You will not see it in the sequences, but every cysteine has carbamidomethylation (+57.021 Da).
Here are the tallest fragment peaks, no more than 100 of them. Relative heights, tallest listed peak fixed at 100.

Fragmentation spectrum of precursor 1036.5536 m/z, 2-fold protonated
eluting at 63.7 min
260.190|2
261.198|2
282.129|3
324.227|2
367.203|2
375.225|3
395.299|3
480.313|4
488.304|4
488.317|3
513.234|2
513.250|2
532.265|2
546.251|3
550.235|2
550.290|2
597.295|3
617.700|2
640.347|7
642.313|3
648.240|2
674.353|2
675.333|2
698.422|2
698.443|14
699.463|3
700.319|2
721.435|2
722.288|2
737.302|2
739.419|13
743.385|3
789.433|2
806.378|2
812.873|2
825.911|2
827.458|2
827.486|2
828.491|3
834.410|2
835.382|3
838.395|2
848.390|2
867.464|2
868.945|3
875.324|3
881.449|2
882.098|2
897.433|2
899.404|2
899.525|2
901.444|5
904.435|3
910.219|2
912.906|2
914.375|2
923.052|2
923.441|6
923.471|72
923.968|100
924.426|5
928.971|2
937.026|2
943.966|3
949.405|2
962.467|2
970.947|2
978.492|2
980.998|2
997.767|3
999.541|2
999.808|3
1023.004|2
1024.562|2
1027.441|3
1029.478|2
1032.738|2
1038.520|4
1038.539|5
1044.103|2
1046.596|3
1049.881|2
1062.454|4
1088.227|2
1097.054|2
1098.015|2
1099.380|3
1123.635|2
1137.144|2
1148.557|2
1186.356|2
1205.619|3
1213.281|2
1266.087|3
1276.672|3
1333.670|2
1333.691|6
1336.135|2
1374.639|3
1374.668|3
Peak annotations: y3 +DIK = 375.225; y4 +L = 488.304; y6 +PI = 698.443; y7 +E = 827.486; y10 +CFA = 1205.619; y11 +A = 1276.672; y12 +G = 1333.691; y17++ = 923.471; b3 +IIP = 324.227; b5 +VG = 480.313; b6 +C = 640.347; b7 +V = 739.419; b9 +GA = 867.464; b13 = 1374.668; int(PVGCV) = 513.250; y17++ iso1 = 923.968
Match: IIPVGCVGACFAEPILDIK [0.99]
Elemental formula: C94H154N22O26S2 | Monoisotopic mass: 2071.0846 Da | Cleavages seen: 11 of 18 | Species: Candidatus Lokiarchaeum | Order not fixed by the main ion series: V4-G5, C10-A12, P14-I15, D17-K19

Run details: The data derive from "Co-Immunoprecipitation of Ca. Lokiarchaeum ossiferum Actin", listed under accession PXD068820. Sampled organism(s): Candidatus Lokiarchaeum ossiferum. Recorded for this sample: material: formaldehyde-crosslinked cell lysate; treatment: IgG beads (control); extract: immunoprecipitation, on-bead digest. Digest: trypsin. Instrument: timsTOF HT.